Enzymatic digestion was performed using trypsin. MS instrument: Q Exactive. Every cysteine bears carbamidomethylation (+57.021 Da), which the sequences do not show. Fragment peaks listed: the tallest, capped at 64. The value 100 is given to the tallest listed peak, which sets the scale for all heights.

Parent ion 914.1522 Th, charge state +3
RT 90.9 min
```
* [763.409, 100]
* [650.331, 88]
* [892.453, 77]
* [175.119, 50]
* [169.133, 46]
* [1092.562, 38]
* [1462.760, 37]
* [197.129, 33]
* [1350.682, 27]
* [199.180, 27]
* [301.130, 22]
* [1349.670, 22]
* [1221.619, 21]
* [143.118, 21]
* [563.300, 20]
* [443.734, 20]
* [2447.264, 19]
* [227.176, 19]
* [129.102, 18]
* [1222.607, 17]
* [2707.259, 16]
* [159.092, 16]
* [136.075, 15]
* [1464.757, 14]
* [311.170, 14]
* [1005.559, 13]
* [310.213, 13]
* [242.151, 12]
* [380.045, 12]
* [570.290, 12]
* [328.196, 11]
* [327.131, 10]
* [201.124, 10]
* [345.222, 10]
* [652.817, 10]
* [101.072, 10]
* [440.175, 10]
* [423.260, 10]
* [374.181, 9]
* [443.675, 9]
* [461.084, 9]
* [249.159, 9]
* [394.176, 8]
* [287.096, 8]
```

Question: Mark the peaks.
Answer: 175.119 -> y1 +R; 345.222 -> y3 +GI; 563.300 -> y5 +SM; 650.331 -> y6 +S; 763.409 -> y7 +L; 892.453 -> y8 +E; 1005.559 -> y9 +L; 1092.562 -> y10 +S; 1221.619 -> y11 +E; 1349.670 -> y12 +Q; 1462.760 -> y13 +L; 570.290 -> b6; 328.196 -> y3-NH3; 440.175 -> b5-NH3; 143.118 -> a2; 169.133 -> int. PV-CO; 197.129 -> int. PV; 199.180 -> int. LL-CO; 201.124 -> int. SL; 227.176 -> int. LL; 242.151 -> int. LQ; 301.130 -> int. WN; 310.213 -> int. PVL; 311.170 -> int. NPV; 101.072 -> Imm-Q; 159.092 -> Imm-W; 1350.682 -> y12 iso1

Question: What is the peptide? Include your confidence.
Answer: GLNGDLLVWNPVLQESLELSSMGIR
Assignment confidence: confident

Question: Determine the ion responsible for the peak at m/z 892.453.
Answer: Peak at m/z 892.453, assigned y8: the last 8 residues (ELSSMGIR), charge 1+.

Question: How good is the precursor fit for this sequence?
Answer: Calculated m/z 914.1495 implies an error of +3.0 ppm.